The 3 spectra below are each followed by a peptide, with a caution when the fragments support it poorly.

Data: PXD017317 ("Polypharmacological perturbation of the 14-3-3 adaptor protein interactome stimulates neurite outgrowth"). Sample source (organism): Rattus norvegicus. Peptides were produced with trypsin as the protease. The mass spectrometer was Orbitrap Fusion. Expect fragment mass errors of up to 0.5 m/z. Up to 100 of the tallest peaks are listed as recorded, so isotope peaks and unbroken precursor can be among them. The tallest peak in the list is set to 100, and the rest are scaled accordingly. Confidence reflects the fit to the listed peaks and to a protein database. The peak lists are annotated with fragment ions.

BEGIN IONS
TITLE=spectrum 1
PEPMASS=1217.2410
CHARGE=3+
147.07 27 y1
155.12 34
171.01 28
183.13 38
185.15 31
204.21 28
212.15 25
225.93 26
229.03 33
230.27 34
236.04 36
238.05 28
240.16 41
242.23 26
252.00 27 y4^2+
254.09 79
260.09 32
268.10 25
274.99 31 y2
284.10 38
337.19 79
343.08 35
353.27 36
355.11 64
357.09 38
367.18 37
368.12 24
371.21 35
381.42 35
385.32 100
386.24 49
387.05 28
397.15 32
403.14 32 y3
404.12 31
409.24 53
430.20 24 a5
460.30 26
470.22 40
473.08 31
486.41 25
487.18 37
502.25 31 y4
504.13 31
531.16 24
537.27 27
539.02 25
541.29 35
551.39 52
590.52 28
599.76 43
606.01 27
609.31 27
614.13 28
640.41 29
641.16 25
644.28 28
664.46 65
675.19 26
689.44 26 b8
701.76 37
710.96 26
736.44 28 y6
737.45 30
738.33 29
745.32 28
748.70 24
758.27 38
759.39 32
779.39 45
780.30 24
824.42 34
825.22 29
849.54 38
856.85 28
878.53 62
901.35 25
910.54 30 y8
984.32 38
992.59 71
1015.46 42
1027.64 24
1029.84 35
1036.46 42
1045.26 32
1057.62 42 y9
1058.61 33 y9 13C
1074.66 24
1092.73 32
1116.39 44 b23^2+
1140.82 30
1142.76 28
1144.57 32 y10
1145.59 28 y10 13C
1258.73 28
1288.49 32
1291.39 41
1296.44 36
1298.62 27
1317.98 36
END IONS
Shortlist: {"DSPTGSSGSFSLC[Carbamidomethyl]PGVTPSSILPGESSFSSSFVQQK with an M+1 precursor": "90%"}
Organism: Rattus norvegicus | Measured neutral mass: 3648.701 Da (M+1 peak) | Residues whose order the peaks leave open: D1-G8, S9-P23, G24-S26, S31-F32

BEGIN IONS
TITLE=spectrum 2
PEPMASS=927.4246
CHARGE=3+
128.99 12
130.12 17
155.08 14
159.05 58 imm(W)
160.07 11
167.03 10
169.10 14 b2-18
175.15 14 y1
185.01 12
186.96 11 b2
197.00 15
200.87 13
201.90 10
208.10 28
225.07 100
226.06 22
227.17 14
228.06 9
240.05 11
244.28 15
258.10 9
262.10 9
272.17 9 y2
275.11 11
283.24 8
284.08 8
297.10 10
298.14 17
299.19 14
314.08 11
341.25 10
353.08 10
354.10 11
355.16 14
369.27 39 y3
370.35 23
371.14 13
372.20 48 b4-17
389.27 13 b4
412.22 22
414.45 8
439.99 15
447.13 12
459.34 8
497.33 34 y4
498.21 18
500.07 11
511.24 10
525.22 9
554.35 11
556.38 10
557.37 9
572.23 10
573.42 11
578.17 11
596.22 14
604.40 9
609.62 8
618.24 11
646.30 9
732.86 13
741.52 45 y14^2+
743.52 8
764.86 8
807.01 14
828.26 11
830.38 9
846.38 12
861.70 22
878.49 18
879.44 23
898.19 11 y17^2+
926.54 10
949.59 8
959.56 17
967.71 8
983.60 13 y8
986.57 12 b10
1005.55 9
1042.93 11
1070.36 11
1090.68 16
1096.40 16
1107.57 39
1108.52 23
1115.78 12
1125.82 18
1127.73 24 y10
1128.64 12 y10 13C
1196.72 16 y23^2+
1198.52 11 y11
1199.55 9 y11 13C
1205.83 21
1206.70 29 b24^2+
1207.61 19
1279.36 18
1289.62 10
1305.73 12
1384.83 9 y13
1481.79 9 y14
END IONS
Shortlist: {"Q[Deamidated]GSDEWGGPAELAPGEAGSGWQDKPPR": "95%"}
Mass error: +1.6 ppm | Organism: Rattus norvegicus | Measured neutral mass: 2779.252 Da | Residues whose order the peaks leave open: Q1-G2, S3-D4, E5-A10, E11-A13, G15-E16, G18-S19, G20-D23

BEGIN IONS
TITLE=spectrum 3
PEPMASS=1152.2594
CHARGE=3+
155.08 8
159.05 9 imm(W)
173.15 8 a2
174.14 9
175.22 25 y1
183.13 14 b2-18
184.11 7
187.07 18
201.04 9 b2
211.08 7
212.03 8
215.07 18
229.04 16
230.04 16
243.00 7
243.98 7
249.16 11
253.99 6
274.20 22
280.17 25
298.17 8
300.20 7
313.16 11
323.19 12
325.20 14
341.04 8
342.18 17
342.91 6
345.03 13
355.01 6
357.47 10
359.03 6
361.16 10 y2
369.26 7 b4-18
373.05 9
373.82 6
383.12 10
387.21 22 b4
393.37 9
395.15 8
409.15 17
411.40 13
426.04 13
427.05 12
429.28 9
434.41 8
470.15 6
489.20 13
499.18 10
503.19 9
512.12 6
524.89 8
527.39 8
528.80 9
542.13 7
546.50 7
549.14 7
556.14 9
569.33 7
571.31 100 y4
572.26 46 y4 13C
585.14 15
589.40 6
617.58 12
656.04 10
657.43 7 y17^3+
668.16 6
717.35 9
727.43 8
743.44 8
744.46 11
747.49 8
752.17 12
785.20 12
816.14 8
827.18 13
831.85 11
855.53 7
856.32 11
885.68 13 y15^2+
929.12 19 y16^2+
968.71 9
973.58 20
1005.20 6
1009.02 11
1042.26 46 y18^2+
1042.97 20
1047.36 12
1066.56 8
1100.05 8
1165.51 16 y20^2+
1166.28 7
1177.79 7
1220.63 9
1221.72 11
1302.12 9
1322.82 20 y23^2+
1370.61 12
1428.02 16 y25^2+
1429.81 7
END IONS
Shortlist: {"LSADVDPLSVQ[Deamidated]MDLLSLSSQTPSLNRDPIWR": "25%", "LSADVDPLSVQMDLLSLSSQTPSLNRDPIWR with an M+1 precursor": "25%", "LSADVDPLSVQMDLLSLSSQ[Deamidated]TPSLNRDPIWR": "15%", "LSADVDPLSVQMDLLSLSSQTPSLN[Deamidated]RDPIWR": "10%", "something unlisted": "25%"}
Measured neutral mass: 3453.756 Da